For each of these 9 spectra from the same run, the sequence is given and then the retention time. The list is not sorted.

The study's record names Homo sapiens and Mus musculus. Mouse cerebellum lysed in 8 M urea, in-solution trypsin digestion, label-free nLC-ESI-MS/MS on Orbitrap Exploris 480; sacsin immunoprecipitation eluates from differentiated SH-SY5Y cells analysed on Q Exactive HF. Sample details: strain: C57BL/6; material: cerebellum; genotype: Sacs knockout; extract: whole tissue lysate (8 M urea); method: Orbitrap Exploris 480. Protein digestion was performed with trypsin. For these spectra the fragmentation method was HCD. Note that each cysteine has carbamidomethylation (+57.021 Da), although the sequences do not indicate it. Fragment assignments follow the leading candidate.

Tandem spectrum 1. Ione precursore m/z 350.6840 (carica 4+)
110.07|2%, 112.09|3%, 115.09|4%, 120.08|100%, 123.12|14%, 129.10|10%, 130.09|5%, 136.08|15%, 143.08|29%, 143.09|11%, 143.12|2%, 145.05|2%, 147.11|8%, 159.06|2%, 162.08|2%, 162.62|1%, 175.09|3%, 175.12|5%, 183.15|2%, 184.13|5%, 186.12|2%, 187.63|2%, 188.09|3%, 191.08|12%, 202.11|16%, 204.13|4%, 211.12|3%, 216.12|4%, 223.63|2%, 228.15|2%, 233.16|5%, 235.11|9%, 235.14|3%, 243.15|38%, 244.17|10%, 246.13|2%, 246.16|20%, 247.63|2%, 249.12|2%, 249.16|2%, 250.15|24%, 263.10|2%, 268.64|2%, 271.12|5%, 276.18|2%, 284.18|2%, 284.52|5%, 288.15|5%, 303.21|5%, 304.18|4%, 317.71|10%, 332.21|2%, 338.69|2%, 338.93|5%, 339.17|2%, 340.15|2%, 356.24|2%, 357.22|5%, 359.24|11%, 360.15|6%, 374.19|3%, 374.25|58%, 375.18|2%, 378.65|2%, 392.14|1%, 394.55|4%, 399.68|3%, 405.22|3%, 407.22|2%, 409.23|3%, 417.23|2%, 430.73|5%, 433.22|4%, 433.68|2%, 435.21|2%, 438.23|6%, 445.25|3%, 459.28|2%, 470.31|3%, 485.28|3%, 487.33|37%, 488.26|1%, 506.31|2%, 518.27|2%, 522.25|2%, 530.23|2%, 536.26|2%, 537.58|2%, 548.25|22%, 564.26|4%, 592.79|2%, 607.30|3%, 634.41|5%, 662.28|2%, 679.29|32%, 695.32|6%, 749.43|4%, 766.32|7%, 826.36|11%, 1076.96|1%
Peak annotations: 147.11 y1, 303.21 y2, 374.25 y3, 187.63 y3++, 487.33 y4, 244.17 y4++, 634.41 y5, 317.71 y5++, 749.43 y6, 394.55 y9+++, 438.23 y10+++, 375.18 b3, 188.09 b3++, 522.25 b4, 766.32 b6, 129.10 y1-H2O, 130.09 y1-NH3, 356.24 y3-H2O, 357.22 y3-NH3, 470.31 y4-NH3, 430.73 y7-H2O++, 191.08 a2, 228.15 internal AR, 235.11 internal DF-CO, 263.10 internal DF, 288.15 internal MR, 304.18 internal RF, 392.14 internal FED, 433.22 internal RFE, 548.25 internal RFED, 564.26 internal MRFE, 112.09 immonium R-NH3, 120.08 immonium F
Sequence: SMRFEDFLARK (prob. 99%)
Recorded at 44.8 min

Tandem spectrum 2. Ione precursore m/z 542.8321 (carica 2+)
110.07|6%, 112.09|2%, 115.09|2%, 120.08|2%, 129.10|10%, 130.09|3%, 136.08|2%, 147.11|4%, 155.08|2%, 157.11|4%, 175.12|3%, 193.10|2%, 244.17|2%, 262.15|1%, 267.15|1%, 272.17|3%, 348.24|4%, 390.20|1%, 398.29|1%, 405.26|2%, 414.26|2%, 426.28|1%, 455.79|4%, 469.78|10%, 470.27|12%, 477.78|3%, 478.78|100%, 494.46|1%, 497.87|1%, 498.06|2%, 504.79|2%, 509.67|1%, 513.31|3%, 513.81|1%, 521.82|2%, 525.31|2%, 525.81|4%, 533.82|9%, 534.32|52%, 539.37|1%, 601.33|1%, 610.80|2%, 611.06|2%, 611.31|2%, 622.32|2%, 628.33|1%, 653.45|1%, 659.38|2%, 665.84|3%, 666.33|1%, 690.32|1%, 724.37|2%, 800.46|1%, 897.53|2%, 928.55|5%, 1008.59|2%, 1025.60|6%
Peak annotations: 147.11 y1, 390.20 y3, 659.38 y5, 928.55 y8, 426.28 b4, 539.37 b5, 348.24 b6++, 405.26 b7++, 469.78 b8++, 129.10 y1-H2O, 130.09 y1-NH3, 455.79 y8-H2O++, 533.82 prec-H2O++, 534.32 prec-NH3++, 112.09 immonium R-NH3
Sequence: RGLVLRNEK (prob. 98%)
Recorded at 18.7 min

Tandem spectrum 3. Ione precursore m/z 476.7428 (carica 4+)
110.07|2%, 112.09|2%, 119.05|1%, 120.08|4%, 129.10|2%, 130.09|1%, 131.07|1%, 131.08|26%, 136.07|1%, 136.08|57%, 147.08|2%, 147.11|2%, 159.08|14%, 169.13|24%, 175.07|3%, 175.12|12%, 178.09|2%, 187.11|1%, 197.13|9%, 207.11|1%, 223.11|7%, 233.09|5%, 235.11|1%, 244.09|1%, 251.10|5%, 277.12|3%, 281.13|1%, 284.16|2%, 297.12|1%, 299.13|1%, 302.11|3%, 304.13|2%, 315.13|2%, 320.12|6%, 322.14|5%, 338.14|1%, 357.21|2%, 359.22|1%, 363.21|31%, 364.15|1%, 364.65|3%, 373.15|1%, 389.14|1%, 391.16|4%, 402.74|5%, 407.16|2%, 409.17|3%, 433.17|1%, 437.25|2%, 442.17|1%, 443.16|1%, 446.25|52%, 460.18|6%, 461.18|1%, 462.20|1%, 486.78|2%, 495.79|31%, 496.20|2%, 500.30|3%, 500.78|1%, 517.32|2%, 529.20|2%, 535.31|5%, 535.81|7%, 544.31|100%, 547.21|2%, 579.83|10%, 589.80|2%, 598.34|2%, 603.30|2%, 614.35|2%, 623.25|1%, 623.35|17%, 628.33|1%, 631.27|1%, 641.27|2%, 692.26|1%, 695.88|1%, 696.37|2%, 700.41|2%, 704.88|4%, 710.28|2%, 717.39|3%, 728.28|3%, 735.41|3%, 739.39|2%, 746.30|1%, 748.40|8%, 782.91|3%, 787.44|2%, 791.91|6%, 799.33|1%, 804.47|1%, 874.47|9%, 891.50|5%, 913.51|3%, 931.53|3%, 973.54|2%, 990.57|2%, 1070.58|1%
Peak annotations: 175.12 y1, 517.32 y4, 359.22 y6++, 804.47 y7, 402.74 y7++, 891.50 y8, 446.25 y8++, 990.57 y9, 495.79 y9++, 544.31 y10++, 363.21 y10+++, 579.83 y11++, 623.35 y12++, 704.88 y13++, 748.40 y14++, 791.91 y15++, 159.08 b2, 322.14 b3, 409.17 b4, 496.20 b5, 746.30 b7, 500.30 y4-NH3, 700.41 y6-NH3, 787.44 y7-NH3, 874.47 y8-NH3, 437.25 y8-H2O++, 973.54 y9-NH3, 486.78 y9-H2O++, 535.31 y10-H2O++, 535.81 y10-NH3++, 614.35 y12-H2O++, 696.37 y13-NH3++, 739.39 y14-H2O++, 782.91 y15-H2O++, 304.13 b3-H2O, 391.16 b4-H2O, 728.28 b7-H2O, 131.08 a2, 147.08 internal SS-CO, 169.13 internal PV-CO, 175.07 internal SS, 187.11 internal VS, 197.13 internal PV, 207.11 internal AY-CO, 223.11 internal YS-CO, 233.09 internal YS-H2O, 235.11 internal AY, 251.10 internal YS, 284.16 internal PVS, 320.12 internal YSS-H2O, 338.14 internal YSS, 112.09 immonium R-NH3, 136.08 immonium Y
Sequence: SAYSSYSAPVSSSLSVRR (prob. 99%)
Recorded at 36.4 min

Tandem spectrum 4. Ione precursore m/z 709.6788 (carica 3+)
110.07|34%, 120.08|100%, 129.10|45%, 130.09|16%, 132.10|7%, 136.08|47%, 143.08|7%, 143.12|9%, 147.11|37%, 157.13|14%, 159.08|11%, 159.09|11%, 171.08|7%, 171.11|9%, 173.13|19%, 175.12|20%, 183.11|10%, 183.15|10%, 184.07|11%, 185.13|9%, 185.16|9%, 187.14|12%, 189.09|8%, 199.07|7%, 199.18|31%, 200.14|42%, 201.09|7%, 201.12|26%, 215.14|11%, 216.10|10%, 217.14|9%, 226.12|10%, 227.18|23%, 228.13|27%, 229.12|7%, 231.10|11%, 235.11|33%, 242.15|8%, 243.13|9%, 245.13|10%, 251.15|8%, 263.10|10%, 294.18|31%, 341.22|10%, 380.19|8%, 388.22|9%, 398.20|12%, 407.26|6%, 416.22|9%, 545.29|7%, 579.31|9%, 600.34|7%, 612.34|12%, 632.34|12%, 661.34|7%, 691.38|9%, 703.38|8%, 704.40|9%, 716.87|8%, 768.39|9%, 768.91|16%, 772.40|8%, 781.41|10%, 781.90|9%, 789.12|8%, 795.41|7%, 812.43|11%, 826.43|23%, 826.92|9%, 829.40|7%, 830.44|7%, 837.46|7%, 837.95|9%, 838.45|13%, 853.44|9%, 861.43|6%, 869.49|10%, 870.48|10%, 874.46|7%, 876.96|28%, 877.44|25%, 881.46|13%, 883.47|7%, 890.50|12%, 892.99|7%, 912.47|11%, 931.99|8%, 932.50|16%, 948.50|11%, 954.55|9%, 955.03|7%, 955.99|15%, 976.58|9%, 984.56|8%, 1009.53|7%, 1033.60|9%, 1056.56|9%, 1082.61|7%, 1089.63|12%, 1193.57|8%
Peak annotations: 175.12 y1, 768.39 y6, 704.40 y11++, 768.91 y12++, 826.43 y13++, 876.96 y14++, 912.47 y15++, 955.99 y16++, 199.07 b2-H2O, 189.09 a2, 136.08 immonium Y, 159.09 immonium W
Sequence: ESSATDEAWRLLSTYLER (prob. 90%)
Recorded at 72.9 min

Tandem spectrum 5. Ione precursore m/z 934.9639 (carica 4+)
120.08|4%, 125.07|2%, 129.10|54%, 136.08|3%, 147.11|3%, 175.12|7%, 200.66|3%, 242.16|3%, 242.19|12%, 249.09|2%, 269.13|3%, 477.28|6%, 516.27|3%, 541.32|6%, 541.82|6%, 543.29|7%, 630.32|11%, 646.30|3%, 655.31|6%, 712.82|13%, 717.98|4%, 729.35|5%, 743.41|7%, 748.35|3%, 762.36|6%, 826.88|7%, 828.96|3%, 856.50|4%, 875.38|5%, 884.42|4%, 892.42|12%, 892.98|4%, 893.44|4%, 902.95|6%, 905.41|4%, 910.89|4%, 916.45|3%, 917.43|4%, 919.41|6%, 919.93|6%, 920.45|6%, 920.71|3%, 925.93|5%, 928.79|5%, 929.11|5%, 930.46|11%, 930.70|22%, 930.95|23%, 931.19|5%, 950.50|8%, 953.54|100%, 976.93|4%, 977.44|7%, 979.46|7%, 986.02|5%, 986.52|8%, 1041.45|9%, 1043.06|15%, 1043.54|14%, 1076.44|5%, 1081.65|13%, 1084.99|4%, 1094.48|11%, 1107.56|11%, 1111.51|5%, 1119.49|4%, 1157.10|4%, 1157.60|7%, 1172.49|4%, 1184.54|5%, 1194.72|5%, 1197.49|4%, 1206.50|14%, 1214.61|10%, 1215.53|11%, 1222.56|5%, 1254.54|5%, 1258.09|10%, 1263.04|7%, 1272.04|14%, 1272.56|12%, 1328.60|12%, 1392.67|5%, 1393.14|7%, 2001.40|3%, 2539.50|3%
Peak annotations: 175.12 y1, 543.29 y5, 630.32 y6, 743.41 y7, 856.50 y8, 953.54 y9, 477.28 y9++, 1081.65 y10, 541.32 y10++, 1194.72 y11, 892.98 y17++, 950.50 y18++, 986.02 y19++, 1043.06 y20++, 1107.56 y21++, 1157.10 y22++, 1214.61 y23++, 729.35 b6, 892.42 b7, 979.46 b8, 1094.48 b9, 1222.56 b10, 655.31 b11++, 712.82 b12++, 762.36 b13++, 826.88 b14++, 919.41 b16++, 976.93 b17++, 1041.45 b18++, 1215.53 b22++, 1272.04 b23++, 1328.60 b24++, 1392.67 b25++, 269.13 b2-NH3, 875.38 b7-NH3, 646.30 b11-H2O++, 910.89 b16-NH3++, 1076.44 b19-NH3++, 1119.49 b20-H2O++, 1206.50 b22-H2O++, 1263.04 b23-H2O++, 930.46 prec-H2O++++, 930.70 prec-NH3++++, 242.19 internal LK, 136.08 immonium Y, 541.82 y10++ iso1, 930.95 prec-NH3++++ iso1, 986.52 y19++ iso1, 1157.60 y22++ iso1
Sequence: ERISENYSDKSDVENADESSSSILKPLISPAAER (prob. 90%)
Recorded at 49.8 min

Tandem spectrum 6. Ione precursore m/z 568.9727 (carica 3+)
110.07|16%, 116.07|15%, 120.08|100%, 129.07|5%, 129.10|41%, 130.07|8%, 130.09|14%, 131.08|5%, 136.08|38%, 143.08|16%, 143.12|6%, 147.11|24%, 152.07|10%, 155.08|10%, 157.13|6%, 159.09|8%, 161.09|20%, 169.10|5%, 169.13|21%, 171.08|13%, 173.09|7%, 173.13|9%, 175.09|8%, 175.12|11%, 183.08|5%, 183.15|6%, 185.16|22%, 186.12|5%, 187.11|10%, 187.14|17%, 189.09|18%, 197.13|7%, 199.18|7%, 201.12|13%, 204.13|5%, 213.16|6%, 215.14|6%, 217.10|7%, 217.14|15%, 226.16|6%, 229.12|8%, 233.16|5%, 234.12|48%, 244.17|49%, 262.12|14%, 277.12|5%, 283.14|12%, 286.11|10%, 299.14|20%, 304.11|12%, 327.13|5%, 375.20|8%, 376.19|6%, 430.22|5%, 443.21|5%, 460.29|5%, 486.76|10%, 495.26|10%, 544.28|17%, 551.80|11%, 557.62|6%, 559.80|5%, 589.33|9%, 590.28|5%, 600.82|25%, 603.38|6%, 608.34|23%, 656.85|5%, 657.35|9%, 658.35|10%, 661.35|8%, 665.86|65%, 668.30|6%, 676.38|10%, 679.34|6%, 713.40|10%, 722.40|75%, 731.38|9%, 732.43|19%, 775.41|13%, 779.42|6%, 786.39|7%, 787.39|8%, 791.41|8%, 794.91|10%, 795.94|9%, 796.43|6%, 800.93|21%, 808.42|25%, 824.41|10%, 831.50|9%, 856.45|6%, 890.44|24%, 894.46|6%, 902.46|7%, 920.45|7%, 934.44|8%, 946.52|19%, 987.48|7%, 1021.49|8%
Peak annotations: 147.11 y1, 244.17 y2, 495.26 y9++, 551.80 y10++, 608.34 y11++, 665.86 y12++, 722.40 y13++, 795.94 y14++, 262.12 b2, 731.38 b13++, 129.10 y1-H2O, 130.09 y1-NH3, 226.16 y2-H2O, 656.85 y12-H2O++, 657.35 y12-NH3++, 713.40 y13-H2O++, 234.12 a2, 376.19 internal FLD, 120.08 immonium F
Sequence: NFLDLISSSGRRDPK (prob. 99%)
Recorded at 51.1 min

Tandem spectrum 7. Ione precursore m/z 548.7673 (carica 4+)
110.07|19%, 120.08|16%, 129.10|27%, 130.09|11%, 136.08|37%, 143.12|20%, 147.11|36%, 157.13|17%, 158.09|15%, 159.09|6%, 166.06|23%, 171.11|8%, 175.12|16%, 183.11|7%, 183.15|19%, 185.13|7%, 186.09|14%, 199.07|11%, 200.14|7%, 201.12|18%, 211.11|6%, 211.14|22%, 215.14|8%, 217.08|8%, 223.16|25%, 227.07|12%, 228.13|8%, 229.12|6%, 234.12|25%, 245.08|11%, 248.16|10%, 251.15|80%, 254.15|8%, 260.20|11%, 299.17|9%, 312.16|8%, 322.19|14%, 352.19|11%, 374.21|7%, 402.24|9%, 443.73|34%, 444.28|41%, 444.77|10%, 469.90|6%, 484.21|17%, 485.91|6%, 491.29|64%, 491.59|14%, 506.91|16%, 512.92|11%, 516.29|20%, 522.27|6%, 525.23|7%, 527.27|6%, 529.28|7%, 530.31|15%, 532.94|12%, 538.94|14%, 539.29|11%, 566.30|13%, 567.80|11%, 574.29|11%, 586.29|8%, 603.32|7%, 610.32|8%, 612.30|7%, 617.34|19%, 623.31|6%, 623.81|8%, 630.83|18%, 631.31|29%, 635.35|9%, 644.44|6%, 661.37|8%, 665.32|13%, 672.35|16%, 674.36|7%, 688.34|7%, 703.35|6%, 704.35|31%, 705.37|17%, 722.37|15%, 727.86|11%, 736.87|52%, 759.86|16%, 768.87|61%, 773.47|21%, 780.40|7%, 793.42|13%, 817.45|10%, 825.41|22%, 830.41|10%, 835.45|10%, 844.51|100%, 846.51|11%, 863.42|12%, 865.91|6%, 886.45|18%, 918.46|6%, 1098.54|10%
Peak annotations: 175.12 y1, 444.28 y7++, 566.30 y9++, 630.83 y10++, 704.35 y11++, 469.90 y11+++, 768.87 y12++, 512.92 y12+++, 825.41 y13++, 574.29 y14+++, 612.30 y15+++, 688.34 y17+++, 245.08 b2, 158.09 y1-NH3, 672.35 y11-CH4SO++, 736.87 y12-CH4SO++, 759.86 y12-H2O++, 793.42 y13-CH4SO++, 227.07 b2-H2O, 525.23 b5-H2O, 217.08 a2
Sequence: EDINAIEM[Oxidation]EEDKRDLISR (prob. 99%)
Further peaks fit a co-eluting peptide: LHAEAISLLK (2+, m/z 547.83): 147.11 y1, 251.15 b2, 260.20 y2, 322.19 b3, 522.27 b5, 635.35 b6, 644.44 y6, 773.47 y7, 844.51 y8
Recorded at 38.3 min

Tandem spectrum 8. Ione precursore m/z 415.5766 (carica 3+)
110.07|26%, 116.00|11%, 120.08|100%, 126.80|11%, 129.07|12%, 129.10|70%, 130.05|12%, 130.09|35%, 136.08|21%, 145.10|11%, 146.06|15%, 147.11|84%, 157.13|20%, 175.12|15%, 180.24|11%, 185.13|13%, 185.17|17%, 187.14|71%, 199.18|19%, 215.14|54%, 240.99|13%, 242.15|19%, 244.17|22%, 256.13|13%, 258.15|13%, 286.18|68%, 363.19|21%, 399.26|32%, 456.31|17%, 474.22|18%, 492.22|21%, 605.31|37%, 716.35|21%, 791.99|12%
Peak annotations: 147.11 y1, 363.19 y3, 492.22 y4, 605.31 y5, 215.14 b2, 286.18 b3, 399.26 b4, 129.10 y1-H2O, 130.09 y1-NH3, 258.15 y2-H2O, 474.22 y4-H2O, 716.35 y6-NH3, 187.14 a2, 157.13 internal LA-CO, 185.13 internal LA, 242.15 internal LQ
Sequence: TLAILQIESEK (prob. 90%)
Recorded at 54.8 min

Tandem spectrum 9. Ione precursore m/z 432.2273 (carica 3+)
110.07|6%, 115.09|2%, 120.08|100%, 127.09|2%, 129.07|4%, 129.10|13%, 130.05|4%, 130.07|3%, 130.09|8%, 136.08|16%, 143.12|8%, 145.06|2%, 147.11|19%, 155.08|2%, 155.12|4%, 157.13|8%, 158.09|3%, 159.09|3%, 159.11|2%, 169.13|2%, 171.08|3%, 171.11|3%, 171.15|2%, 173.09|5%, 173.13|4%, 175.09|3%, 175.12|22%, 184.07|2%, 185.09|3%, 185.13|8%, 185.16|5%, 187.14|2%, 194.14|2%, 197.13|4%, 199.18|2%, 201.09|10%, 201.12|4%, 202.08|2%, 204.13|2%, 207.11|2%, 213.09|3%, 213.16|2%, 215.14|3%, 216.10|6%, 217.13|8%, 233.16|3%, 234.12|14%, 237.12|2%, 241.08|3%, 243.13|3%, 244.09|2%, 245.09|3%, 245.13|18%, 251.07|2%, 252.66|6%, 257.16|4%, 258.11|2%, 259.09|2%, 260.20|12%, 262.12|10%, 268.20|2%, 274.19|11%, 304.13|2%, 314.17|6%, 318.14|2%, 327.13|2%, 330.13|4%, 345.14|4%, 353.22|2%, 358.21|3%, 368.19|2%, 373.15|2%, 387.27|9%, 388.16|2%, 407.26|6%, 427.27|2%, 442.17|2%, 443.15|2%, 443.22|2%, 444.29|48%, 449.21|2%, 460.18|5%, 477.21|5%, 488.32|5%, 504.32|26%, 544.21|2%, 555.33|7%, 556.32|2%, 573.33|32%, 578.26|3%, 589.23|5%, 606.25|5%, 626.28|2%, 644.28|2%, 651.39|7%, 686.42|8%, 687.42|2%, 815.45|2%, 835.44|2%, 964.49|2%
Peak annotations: 147.11 y1, 260.20 y2, 407.26 y3, 204.13 y3++, 504.32 y4, 252.66 y4++, 651.39 y5, 185.13 b2, 314.17 b3, 443.22 b4, 644.28 b6, 129.10 y1-H2O, 130.09 y1-NH3, 835.44 y7-NH3, 964.49 y8-NH3, 626.28 b6-H2O, 157.13 a2, 358.21 internal PFI, 120.08 immonium F
Sequence: IAEESNFPFIK (prob. 99%)
Further peaks fit a co-eluting peptide: NFSGAELEGLVR (3+, m/z 431.23): 175.12 y1, 262.12 b2, 274.19 y2, 387.27 y3, 444.29 y4, 477.21 b5, 573.33 y5, 606.25 b6
Recorded at 55.3 min